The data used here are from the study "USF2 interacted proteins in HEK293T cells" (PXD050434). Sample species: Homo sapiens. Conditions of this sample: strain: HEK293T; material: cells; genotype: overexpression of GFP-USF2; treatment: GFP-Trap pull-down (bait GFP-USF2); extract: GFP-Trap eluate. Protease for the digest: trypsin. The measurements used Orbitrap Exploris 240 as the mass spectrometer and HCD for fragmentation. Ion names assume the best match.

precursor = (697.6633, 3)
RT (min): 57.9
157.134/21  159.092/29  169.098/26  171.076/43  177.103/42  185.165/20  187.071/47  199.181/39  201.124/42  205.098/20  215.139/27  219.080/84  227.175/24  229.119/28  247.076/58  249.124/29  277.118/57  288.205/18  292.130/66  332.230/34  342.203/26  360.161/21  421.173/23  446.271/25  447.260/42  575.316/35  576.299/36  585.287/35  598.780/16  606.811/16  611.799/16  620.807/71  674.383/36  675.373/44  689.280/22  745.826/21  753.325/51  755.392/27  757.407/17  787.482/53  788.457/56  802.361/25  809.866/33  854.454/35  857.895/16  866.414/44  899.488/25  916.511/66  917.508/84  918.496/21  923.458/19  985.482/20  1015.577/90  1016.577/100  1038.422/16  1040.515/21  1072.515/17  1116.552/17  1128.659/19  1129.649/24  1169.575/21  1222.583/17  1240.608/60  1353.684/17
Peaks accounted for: nothing assigned
Peptide call: no peptide assigned